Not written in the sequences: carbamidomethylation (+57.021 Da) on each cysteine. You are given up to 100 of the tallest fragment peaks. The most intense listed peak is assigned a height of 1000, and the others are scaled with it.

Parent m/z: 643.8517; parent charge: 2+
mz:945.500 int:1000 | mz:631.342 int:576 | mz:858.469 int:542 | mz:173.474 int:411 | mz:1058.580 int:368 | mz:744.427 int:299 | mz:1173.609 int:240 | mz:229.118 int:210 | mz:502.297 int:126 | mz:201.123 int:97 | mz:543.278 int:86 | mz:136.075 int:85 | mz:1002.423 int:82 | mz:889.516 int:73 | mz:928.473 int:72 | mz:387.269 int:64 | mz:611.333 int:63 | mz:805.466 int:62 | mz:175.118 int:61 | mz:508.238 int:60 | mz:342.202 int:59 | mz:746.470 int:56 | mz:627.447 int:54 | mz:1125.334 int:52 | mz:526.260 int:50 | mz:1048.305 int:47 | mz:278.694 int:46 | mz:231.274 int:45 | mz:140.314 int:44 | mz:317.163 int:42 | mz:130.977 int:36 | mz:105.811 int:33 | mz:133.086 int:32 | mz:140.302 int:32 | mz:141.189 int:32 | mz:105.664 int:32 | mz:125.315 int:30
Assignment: IDLSNLEDVIR
Match confidence: 0.99
Precursor error: +0.8 ppm; Share of listed intensity explained: 72%; Backbone bonds with an ion: 9 of 10; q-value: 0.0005; Protein match: 2-isopropylmalate synthase (leu3, B6K1B6)
Peaks accounted for: y1+ at 175.118, a2+ at 201.123, b2+ at 229.118, b3+ at 342.202, y3+ at 387.269, y4+ at 502.297, b5+ at 543.278, y5+ at 631.342, y6+ at 744.427, y7+ at 858.469, y8-NH3+ at 928.473, y8+ at 945.500, y9+ at 1058.580, y10+ at 1173.609

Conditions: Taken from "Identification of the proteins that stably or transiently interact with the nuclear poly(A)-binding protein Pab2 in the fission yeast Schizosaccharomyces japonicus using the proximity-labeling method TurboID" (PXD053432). The biological source of the sample is Schizosaccharomyces japonicus. Recorded for this sample: material: vegetative cells; genotype: parental strain (untagged); treatment: no bait (parental control); extract: streptavidin enrichment of biotinylated proteins. The protease used was trypsin. Instrument and fragmentation method: Orbitrap Fusion, HCD.